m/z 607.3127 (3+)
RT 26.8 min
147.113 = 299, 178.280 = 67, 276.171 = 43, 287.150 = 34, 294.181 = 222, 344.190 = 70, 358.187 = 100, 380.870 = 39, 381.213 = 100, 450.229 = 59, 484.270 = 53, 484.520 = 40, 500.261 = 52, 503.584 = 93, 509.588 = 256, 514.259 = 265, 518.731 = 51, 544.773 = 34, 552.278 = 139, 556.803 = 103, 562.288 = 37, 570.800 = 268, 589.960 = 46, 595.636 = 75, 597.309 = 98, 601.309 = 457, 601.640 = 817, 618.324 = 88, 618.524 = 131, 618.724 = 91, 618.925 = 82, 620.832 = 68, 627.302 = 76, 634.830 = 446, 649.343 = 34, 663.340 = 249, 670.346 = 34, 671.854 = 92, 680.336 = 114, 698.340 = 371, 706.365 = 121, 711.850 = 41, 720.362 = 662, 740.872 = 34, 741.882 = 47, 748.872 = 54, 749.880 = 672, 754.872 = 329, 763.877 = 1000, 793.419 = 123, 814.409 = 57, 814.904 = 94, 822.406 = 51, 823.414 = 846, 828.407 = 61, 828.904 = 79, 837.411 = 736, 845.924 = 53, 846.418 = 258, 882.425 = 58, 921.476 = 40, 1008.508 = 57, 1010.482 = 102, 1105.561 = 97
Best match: (ac)-MRRSAAPSQLQGNSFK
Confidence in the match: 99%
Lower-ranked matches: n/a
Intensity explained: 66% | Bond coverage: 11 of 15 | Protein: DNA repair and recombination protein RAD54B (RAD54B, Q9Y620) | Taxon: Homo sapiens | Observed mass: 1818.916 Da
Marked peaks:
y1 147.113
y2-H2O 276.171
b4^2 287.150
y2 294.181
b6^2 358.187
y3 381.213
b8^2 450.229
b9^2 514.259
y10-NH3^2 544.773
y5 552.278
b10-NH3^2 562.288
b10^2 570.800
precursor-H2O^3 601.309
precursor-NH3^3 601.640
b5-NH3 627.302
b11^2 634.830
b12^2 663.340
y6 680.336
b6-NH3 698.340
b13-NH3^2 711.850
b13^2 720.362
b14-H2O^2 754.872
b14^2 763.877
y7 793.419
b15-H2O^2 828.407
b15-NH3^2 828.904
b15^2 837.411
b8-NH3 882.425
y8 921.476
y9 1008.508
b9-NH3 1010.482
y10 1105.561

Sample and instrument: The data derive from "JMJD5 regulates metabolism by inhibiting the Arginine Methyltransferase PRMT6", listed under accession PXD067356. Organisms in this study: Homo sapiens and Mus musculus. The sample: genotype: JMJD5 catalytically dead mutant. The proteins had been digested by trypsin. Tandem mass spectra were obtained on Orbitrap Fusion Lumos by means of HCD fragmentation.